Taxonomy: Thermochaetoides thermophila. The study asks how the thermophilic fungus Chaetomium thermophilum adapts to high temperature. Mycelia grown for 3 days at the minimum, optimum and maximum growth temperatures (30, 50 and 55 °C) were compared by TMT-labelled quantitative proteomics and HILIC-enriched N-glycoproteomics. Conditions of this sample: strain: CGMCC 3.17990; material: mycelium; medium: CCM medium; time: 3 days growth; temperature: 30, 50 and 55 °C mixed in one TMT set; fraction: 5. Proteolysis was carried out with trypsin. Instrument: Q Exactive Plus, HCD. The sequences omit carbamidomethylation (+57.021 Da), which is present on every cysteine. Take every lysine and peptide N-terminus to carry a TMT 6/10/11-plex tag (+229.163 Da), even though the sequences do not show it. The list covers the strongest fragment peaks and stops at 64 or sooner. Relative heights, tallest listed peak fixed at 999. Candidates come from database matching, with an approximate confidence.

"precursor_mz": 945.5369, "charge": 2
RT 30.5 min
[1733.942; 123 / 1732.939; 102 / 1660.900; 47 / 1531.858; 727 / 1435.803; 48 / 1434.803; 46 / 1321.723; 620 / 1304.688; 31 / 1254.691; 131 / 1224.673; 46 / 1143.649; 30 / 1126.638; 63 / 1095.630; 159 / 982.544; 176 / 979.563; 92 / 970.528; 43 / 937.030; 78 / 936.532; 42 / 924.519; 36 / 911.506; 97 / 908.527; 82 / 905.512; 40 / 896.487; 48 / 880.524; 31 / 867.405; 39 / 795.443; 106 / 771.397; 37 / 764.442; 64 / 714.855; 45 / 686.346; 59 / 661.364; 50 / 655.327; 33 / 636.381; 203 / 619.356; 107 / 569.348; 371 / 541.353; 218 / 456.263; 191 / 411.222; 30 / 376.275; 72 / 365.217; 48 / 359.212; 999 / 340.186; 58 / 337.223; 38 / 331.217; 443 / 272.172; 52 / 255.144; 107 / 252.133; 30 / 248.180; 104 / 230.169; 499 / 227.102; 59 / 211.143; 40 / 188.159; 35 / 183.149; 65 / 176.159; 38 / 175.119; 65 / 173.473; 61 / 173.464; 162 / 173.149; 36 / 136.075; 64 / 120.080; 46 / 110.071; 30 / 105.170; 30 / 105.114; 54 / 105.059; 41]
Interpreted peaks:
imm(F)	120.080
y1	175.119
internal PL-CO	183.149
internal PL	211.143
internal PE	227.102
whole tag	230.169
internal PGP	252.133
y2-NH3	255.144
y2	272.172
a1	331.217
internal LPE	340.186
b1	359.212
internal PGPL	365.217
internal PELA	411.222
b2	456.263
a3	541.353
b3	569.348
y6-NH3	619.356
y6	636.381
y12²⁺	661.364
internal PELAFQ	686.346
y7	764.442
b5	795.443
b6	908.527
y8	911.506
prec-H2O²⁺	936.532
prec-NH3²⁺	937.030
b7	979.563
y9	982.544
y10	1095.630
b8	1126.638
y11	1224.673
b9	1254.691
y12-NH3	1304.688
y12	1321.723
y13	1434.803
y13 isotope	1435.803
y14	1531.858
Best match: EPLPELAFQPGPLPR - firm
Precursor mass error: -1.1 ppm
Matched intensity: 82%
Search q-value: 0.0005
Observed mass: 1889.059 Da
Order taken from the database: P10-L13